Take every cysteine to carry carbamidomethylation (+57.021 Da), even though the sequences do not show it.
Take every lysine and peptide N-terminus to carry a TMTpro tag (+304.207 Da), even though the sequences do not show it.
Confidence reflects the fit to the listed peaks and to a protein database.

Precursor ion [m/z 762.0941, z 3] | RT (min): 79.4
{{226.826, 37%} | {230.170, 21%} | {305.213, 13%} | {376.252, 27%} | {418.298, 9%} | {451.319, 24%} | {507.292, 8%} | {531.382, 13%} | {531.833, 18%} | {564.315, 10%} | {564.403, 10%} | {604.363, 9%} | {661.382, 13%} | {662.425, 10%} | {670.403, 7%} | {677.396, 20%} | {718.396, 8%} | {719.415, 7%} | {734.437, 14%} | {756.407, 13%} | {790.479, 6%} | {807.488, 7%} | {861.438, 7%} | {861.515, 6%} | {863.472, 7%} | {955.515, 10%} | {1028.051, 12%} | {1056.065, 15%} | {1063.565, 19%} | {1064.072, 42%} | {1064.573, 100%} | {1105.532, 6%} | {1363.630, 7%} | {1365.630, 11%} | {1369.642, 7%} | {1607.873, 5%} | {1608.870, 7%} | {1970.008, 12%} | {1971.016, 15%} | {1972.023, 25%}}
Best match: AMGIWTEEVRNEIK (prob. 99%)
Calculated monoisotopic mass: 2283.2542 Da | Error: +2.7 ppm | Share of listed intensity explained: 26% | Protein: Ribonucleoside-diphosphate reductase (nrdA, Q6MLM3) | Residues the ladder does not order: T6-E8, V9-R10, N11-E12
Ion assignments:
305.213: intact tag
376.252: b1+
451.319: y1+
507.292: b2+
531.833: y6++
564.315: b3+
564.403: y2+
677.396: b4+
807.488: y4+
863.472: b5+
1607.873: y10+
1608.870: y10+ 13C

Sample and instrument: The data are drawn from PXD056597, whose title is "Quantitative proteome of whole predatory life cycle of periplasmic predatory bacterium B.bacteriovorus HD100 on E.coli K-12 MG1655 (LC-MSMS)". Origin (species): Bdellovibrio bacteriovorus HD100. enzyme=trypsin. MS instrument: Orbitrap Fusion Lumos.